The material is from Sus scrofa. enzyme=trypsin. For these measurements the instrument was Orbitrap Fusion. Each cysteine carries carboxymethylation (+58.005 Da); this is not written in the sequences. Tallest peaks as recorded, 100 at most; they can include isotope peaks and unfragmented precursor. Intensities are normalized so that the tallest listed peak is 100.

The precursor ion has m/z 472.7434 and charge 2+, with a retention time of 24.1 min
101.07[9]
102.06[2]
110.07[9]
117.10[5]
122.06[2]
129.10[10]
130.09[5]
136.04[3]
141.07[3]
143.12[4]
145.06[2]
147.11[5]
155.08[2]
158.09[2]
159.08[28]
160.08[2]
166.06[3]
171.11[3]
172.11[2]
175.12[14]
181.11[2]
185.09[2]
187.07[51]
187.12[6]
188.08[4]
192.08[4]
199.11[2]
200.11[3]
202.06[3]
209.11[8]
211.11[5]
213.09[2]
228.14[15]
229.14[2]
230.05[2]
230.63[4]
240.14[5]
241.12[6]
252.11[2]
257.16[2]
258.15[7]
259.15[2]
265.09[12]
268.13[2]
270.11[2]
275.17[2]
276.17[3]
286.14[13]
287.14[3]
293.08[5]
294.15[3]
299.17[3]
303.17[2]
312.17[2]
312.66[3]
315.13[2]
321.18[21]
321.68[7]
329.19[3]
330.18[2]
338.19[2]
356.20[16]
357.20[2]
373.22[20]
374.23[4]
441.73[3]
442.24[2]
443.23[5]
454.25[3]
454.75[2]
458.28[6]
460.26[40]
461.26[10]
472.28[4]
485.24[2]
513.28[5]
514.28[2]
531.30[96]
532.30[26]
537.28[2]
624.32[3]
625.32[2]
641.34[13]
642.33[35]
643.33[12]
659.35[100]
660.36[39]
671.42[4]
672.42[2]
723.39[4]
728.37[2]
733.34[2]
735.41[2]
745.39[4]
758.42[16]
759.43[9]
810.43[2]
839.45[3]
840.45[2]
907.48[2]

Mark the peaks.
y6 659.35 | y5 531.30 | b2 187.07 | y4 460.26 | y6 iso1 660.36 | y6-NH3 642.33 | a2 159.08 | y5 iso1 532.30 | y6-H2O^2 321.18 | y3 373.22 | y7 758.42 | y3-NH3 356.20 | internal VQ 228.14 | y1 175.12 | b3 286.14 | y6-H2O 641.34 | y6-NH3 iso1 643.33 | y4 iso1 461.26 | Q immonium 101.07 | y7 iso1 759.43 | y6-H2O^2 iso1 321.68 | a3 258.15 | y4-NH3 443.23 | y5-H2O 513.28 | y3 iso1 374.23 | b2 iso1 188.08 | y4^2 230.63 | internal AV-CO 143.12 | internal QA 200.11 | internal AVQ 299.17 | internal AV 171.11 | y2 276.17 | b3-H2O 268.13 | internal PT 199.11 | y4-H2O 442.24 | b5 485.24 | internal SP 185.09 | y2-NH3 259.15 | internal QA-CO 172.11 | internal VQ iso1 229.14 | y1-NH3 158.09 | y6^2 330.18 | a2 iso1 160.08

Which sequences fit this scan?
DAVQASPTR [99%]

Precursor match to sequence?
The expected m/z is 472.7434, making the error -0.1 ppm.

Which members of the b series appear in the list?
b2, b3 and b5.